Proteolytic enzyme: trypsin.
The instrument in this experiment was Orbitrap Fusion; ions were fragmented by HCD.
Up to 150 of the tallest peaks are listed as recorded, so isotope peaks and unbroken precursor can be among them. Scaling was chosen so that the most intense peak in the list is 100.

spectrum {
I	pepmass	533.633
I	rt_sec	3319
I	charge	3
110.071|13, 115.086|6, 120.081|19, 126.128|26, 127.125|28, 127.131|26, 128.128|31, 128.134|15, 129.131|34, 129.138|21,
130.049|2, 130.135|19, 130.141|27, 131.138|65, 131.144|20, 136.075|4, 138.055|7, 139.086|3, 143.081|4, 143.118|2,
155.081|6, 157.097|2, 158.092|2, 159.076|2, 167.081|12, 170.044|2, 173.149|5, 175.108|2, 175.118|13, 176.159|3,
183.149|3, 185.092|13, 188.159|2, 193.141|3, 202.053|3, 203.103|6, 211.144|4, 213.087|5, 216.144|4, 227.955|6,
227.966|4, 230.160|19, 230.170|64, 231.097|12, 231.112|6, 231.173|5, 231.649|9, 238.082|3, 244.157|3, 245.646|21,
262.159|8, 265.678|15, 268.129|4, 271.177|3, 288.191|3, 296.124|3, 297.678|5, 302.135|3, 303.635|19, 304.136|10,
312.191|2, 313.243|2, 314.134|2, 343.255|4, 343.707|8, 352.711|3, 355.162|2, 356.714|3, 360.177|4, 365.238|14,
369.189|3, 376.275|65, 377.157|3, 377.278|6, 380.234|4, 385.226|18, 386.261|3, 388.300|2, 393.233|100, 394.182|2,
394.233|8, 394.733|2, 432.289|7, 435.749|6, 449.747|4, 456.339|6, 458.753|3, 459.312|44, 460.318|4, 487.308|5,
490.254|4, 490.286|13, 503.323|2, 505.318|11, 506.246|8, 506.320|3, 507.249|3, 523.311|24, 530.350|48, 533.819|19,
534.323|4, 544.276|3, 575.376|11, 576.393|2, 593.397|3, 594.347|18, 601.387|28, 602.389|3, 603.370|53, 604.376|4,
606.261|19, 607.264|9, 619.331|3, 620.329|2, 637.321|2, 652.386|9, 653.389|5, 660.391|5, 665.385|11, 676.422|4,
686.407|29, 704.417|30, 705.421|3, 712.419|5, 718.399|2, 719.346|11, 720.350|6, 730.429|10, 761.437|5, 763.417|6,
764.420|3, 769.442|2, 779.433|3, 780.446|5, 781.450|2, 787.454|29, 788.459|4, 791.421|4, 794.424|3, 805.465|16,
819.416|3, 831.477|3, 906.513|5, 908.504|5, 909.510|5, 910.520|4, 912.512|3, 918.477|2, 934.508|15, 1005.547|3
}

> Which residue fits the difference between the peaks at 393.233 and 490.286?
Gap of 97.053 observed, consistent with residue mass 97.053 for proline (P).

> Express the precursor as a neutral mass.
1597.877 Da, obtained as 3 × (m/z − 1.00728).

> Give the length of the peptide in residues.
10 residues long.

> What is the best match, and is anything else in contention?
1. [+229.1629]-YPLTTEAAM[+15.9949]K[+229.1629] 0.99

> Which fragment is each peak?
AA-CO internal = 115.086, tag reporter = 126.128, tag reporter = 127.125, tag reporter = 127.131, tag reporter = 128.128, tag reporter = 128.134, tag reporter = 129.131, tag reporter = 129.138, tag reporter = 130.135, tag reporter = 130.141, tag reporter = 131.138, tag reporter = 131.144, imm Y = 136.075, AA internal = 143.081, TT-CO internal = 175.108, PL-CO internal = 183.149, TT-H2O internal = 185.092, TT internal = 203.103, PL internal = 211.144, TE-H2O internal = 213.087, y2-CH4SO^2+ = 230.160, whole tag = 230.170, TE internal = 231.097, whole tag M+1 = 231.173, y2^2+ = 262.159, y3-CH4SO^2+ = 265.678, y3^2+ = 297.678, TEA internal = 302.135, PLT internal = 312.191, a1 = 365.238, y1 = 376.275, y1 M+1 = 377.278, b1 = 393.233, b1 M+1 = 394.233, y2-CH4SO = 459.312, y2-CH4SO M+1 = 460.318, y7-NH3^2+ = 490.254, b2 = 490.286, y2 = 523.311, y3-CH4SO = 530.350, a3 = 575.376, y3 = 594.347, y4-CH4SO = 601.387, y4-CH4SO M+1 = 602.389, b3 = 603.370, b3 M+1 = 604.376, y4 = 665.385, a4 = 676.422, b4-H2O = 686.407, b4 = 704.417, b4 M+1 = 705.421, y5-CH4SO = 730.429, b5-H2O = 787.454, b5-H2O M+1 = 788.459, y5 = 794.424, b5 = 805.465, y6-CH4SO = 831.477, a6 = 906.513, b6 = 934.508, b7 = 1005.547

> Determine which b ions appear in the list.
b1, b2, b3, b4, b5, b6 and b7.

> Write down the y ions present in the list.
y1, y2, y3, y4 and y5.